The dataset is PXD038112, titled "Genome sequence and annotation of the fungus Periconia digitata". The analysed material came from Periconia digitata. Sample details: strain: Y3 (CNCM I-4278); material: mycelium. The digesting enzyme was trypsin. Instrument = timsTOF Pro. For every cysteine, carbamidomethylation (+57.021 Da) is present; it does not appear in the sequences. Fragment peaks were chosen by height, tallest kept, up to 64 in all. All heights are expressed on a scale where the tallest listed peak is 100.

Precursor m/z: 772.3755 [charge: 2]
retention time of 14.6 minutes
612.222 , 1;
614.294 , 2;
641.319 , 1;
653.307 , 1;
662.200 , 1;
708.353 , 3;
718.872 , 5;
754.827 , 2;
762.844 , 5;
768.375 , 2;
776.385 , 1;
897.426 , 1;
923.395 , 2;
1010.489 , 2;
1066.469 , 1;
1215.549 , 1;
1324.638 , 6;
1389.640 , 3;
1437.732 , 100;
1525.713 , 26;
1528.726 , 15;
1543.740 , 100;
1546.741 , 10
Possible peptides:
1) QYLELEHSSQPGR, 0.90
PTMs: none
Chemical formula: C66H102N20O23
Cleavages seen: 5 of 12
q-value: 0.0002
From protein: Amine oxidase (PDIGIT_LOCUS6462, A0A9W4XIQ2)
Species: Periconia digitata
Peak assignments: y7 at 768.375, y8 at 897.426, y9 at 1010.489, y12(2+) at 708.353, b6 at 776.385, b10 at 1215.549, y6-17 at 614.294